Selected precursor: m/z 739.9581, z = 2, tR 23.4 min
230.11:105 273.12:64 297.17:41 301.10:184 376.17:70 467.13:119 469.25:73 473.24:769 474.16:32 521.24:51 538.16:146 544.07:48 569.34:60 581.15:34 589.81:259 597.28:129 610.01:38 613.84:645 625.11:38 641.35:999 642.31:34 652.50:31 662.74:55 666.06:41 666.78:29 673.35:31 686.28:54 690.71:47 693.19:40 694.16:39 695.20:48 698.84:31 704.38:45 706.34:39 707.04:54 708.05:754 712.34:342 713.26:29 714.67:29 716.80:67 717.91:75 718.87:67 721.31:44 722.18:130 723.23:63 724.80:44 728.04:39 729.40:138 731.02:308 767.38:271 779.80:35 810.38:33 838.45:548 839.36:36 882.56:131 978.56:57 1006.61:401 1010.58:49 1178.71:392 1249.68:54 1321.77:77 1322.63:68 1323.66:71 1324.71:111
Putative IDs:
1. [TMT6plex]-APAQK[Acetyl]APAPK[TMT6plex], 0.99
Mods: a TMT 6/10/11-plex tag on the N-terminus, acetylation on K5 and a TMT 6/10/11-plex tag on K10
Calculated monoisotopic mass: 1477.9022 Da
Bonds covered: 7 of 9
Protein: Large ribosomal subunit protein eL14 (RPL14, P50914)
Protein positions: 200-209
Taxon: Homo sapiens
Precursor neutral mass: 1477.902 Da
Residues whose order the peaks leave open: P2-A3, P7-A8
Peaks accounted for: a1 273.12, b1 301.10, y1 376.17, b3 469.25, y2 473.24, y2 isotope 474.16, a4 569.34, y9++ 589.81, b4 597.28, y4 641.35, y4 isotope 642.31, y5 712.34, y5 isotope 713.26, parent-H2O++ 731.02, b5 767.38, b6 838.45, b6 isotope 839.36, y6 882.56, a8 978.56, b8 1006.61, y7 1010.58, y9 1178.71

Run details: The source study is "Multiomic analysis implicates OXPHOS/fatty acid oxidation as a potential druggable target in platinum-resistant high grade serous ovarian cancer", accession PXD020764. Source organism: Homo sapiens. The sample: material: cells; health: high grade serous ovarian cancer; extract: acetyl-lysine peptide enrichment (acetylome); multiplexed conditions: cell line pairs (platinum-sensitive and resistant), carboplatin 8 h, 24 h or vehicle, plus bridge channel. The digesting enzyme was trypsin. Instrument used: Orbitrap Fusion. Fragmentation used: CID. The fragment scans are low resolution (about ±0.5 m/z).